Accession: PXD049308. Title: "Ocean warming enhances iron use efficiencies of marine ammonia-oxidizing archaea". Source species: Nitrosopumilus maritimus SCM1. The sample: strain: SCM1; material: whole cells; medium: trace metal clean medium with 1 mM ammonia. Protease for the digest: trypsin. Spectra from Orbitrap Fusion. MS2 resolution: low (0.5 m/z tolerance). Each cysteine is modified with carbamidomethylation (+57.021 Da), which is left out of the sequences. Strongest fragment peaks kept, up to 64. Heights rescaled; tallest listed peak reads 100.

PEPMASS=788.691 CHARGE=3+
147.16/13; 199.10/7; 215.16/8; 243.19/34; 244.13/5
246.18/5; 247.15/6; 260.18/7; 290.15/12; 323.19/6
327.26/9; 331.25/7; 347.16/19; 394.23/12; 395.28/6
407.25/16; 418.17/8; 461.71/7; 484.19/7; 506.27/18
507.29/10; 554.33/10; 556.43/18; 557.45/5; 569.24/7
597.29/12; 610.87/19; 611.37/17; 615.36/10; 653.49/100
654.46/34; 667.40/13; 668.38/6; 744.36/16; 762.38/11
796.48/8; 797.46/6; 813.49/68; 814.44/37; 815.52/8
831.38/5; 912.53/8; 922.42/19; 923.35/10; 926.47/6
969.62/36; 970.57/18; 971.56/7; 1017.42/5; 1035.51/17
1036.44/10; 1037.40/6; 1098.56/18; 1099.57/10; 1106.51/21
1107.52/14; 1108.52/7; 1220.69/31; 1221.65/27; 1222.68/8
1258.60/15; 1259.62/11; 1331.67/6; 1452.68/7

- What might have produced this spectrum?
  #1 EPDCIFCLACEGVCPPQAIK | 99%

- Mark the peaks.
  147.16 y1+, 260.18 y2+, 331.25 y3+, 556.43 y5+, 653.49 y6+, 327.26 y6++, 813.49 y7+, 407.25 y7++, 912.53 y8+, 969.62 y9+, 1098.56 y10+, 1258.60 y11+, 615.36 b5+, 762.38 b6+, 922.42 b7+, 461.71 b7++, 1035.51 b8+, 1106.51 b9+, 1452.68 b12+, 243.19 y2-NH3+, 796.48 y7-NH3+, 484.19 b4-H2O+, 597.29 b5-H2O+, 744.36 b6-H2O+, 199.10 a2+, 557.45 y5+ isotope, 654.46 y6+ isotope, 814.44 y7+ isotope, 923.35 b7+ isotope, 970.57 y9+ isotope, 1036.44 b8+ isotope, 1099.57 y10+ isotope, 1107.52 b9+ isotope, 1259.62 y11+ isotope

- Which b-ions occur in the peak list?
  b5, b6, b7, b8, b9 and b12.